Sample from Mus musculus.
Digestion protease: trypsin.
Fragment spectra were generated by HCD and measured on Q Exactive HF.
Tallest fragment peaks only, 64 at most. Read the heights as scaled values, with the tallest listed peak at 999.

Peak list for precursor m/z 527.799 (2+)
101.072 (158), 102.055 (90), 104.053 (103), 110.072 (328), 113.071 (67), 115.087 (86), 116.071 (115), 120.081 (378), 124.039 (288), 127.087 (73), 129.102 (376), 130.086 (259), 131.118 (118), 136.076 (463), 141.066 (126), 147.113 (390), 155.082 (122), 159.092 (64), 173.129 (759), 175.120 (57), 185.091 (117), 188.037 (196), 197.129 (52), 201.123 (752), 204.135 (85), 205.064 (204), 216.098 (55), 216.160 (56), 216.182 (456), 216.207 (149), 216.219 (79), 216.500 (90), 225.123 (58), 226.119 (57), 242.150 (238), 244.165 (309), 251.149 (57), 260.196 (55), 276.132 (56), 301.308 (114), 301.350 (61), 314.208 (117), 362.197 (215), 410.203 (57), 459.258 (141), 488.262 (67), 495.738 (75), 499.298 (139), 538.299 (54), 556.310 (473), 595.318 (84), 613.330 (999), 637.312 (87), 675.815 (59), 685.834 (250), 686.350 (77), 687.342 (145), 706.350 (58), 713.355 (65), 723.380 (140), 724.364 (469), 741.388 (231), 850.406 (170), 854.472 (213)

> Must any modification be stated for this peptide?
No, nothing to report.

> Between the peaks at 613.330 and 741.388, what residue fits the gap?
The difference is 128.058, which corresponds to glutamine (Q), residue mass 128.059.

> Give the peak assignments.
101.072: imm. Q; 127.087: GP-28 internal; 129.102: y1-18; 130.086: y1-17; 147.113: y1; 155.082: GP internal; 173.129: a2; 201.123: b2; 204.135: y2; 216.098: GTG internal; 242.150: IQ internal; 314.208: b3; 410.203: PPGTG internal; 459.258: y5; 538.299: y6-18; 556.310: y6; 595.318: y7-18; 613.330: y7; 723.380: y8-18; 724.364: y8-17; 741.388: y8; 854.472: y9

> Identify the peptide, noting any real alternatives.
  SLIQGPPGTGK | 99%

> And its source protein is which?
Regulator of nonsense transcripts 1 (Upf1, Q9EPU0), residues 494 to 504.